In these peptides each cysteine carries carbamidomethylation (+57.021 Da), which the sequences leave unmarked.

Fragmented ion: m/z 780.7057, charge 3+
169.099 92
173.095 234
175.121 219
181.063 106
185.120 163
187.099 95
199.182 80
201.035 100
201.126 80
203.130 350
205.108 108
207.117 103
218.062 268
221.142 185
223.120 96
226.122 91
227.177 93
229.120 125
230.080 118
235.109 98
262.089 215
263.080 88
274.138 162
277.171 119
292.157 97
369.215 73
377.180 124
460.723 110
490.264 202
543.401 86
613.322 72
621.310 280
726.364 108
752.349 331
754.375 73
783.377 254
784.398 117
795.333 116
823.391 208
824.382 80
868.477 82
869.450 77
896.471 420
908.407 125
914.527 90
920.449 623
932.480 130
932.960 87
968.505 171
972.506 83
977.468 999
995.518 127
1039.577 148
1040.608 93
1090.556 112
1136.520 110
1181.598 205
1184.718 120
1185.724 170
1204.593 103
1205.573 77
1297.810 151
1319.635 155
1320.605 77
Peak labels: 175.121 [y1 +R]; 377.180 [y3 +SD]; 490.264 [y4 +L]; 621.310 [y5 +M]; 752.349 [y6 +M]; 823.391 [y7 +A]; 920.449 [y8 +P]; 460.723 [y8^2]; 977.468 [y9 +G]; 1090.556 [y10 +L]; 1204.593 [y11 +N]; 1319.635 [y12 +D]; 218.062 [b2 +GC]; 908.407 [b8]; 1136.520 [b10 +ID]; 226.122 [int GPA]
Best candidate: GCFSDLDLIDNLGPAMMLSDR, probability 0.99
Source protein: Nuclear pore complex protein Nup85 (NUP85, Q9BW27) | Residues: 514-534 | Taxon: Homo sapiens | Observed mass: 2339.095 Da | Residues whose order the peaks leave open: G1-C2, F3-L8, S19-D20

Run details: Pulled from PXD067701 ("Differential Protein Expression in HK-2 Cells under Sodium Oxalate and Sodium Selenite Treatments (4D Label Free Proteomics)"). Sample organism: Homo sapiens. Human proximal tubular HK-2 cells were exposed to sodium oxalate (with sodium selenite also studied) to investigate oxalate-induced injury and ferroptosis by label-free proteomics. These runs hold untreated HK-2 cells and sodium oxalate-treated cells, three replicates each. Experimental condition: strain: HK-2; material: cells; treatment: sodium oxalate. Enzymatic digestion was performed using trypsin. How were the spectra acquired? On Q Exactive, using HCD.